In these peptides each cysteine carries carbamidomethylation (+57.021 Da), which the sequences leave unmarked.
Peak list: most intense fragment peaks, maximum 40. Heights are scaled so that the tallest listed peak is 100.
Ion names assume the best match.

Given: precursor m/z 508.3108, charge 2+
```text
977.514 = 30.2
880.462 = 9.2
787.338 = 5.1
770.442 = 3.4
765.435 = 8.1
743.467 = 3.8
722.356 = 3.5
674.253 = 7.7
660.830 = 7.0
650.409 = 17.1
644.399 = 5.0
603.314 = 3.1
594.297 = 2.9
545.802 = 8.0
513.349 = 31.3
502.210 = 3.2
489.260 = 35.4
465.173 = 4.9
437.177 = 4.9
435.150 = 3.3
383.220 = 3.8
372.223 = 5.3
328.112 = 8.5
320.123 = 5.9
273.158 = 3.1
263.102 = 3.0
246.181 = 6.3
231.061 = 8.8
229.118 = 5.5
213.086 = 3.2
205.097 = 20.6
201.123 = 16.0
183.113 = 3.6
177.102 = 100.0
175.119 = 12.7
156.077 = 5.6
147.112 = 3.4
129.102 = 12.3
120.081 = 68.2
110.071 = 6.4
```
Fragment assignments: y1 147.112; y2 246.181; y6 644.399; y7 743.467; b3 273.158; b4 372.223; b8 770.442; y1-H2O 129.102
Proposed peptide: SGKVVALDVK
Match probability: 60%
Close rivals: none in contention
Neutral mass: 1014.607 Da

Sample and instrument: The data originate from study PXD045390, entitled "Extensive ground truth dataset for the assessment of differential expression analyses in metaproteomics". The digest was prepared with trypsin. MS2 spectra: HCD, acquired on Orbitrap Exploris 480.